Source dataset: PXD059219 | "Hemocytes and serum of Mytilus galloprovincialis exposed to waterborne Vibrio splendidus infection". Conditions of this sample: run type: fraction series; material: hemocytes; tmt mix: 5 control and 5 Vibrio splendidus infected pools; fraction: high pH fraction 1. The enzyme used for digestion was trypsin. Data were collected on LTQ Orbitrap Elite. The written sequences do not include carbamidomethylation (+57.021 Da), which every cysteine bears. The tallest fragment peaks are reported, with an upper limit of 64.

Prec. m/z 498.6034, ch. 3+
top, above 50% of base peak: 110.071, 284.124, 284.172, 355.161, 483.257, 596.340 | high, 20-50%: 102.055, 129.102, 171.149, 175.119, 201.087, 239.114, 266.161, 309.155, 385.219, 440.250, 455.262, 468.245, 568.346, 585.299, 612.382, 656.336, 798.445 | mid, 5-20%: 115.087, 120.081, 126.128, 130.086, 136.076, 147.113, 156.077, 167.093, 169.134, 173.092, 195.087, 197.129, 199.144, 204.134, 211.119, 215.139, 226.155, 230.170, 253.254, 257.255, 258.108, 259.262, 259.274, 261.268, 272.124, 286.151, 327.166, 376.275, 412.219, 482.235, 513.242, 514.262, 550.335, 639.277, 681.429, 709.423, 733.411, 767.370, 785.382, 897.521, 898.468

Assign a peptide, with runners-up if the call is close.
KPGEAIIEAAETHK, 0.99

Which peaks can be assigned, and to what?
102.055	imm(E)
110.071	imm(H)
129.102	y1-H2O
130.086	y1-NH3
147.113	y1
226.155	b2
258.108	internal GEA
266.161	y2-H2O
272.124	internal EAA
284.124	internal PGE
284.172	y2
355.161	internal PGEA
385.219	y3
412.219	b4
455.262	a5
468.245	internal PGEAI
483.257	b5
514.262	y4
568.346	a6
585.299	y5
596.340	b6
656.336	y6
681.429	a7
709.423	b7
767.370	y7-H2O
785.382	y7
898.468	y8

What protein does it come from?
UspA domain-containing protein (MGAL_10B067044, A0A8B6GA85), residues 108 to 121.

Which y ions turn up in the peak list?
y1, y2, y3, y4, y5, y6, y7 and y8.

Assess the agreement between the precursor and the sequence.
Compared with the calculated m/z (498.6035), the error amounts to -0.1 ppm.